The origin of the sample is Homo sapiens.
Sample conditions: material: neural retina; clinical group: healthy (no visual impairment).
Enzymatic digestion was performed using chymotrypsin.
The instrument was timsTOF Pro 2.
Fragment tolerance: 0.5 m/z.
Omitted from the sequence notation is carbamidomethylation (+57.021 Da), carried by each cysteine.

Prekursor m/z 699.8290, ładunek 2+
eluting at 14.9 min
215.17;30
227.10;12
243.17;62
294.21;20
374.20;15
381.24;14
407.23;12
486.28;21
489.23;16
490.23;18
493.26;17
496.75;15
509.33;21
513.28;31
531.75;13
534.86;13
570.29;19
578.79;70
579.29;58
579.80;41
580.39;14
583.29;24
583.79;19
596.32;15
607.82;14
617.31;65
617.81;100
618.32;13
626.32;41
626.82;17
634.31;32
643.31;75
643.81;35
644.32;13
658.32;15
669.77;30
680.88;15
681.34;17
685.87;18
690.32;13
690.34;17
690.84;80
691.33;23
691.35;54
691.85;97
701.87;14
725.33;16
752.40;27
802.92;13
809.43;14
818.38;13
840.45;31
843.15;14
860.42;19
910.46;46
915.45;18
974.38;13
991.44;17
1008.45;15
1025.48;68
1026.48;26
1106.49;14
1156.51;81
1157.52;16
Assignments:
| m/z | ion |
|---|---|
| 1156.51 | y10 |
| 690.84 | precursor-H2O++ |
| 643.31 | y11++ |
| 578.79 | y10++ |
| 1025.48 | y9 |
| 617.31 | b11++ |
| 243.17 | b2 |
| 910.46 | y8 |
| 513.28 | y9++ |
| 215.17 | a2 |
| 752.40 | y6 |
| 1026.48 | y9 isotope |
| 509.33 | y4 |
| 294.21 | y2 |
| 1157.52 | y10 isotope |
| 489.23 | b4 |
| 1008.45 | y9-NH3 |
| 374.20 | b3 |
| 381.24 | y3 |
Interpretation: IEMDGTENKSKF
Est. probability: 0.99
Precursor mass error: -4.5 ppm; Bond coverage: 9 of 11; Species: Homo sapiens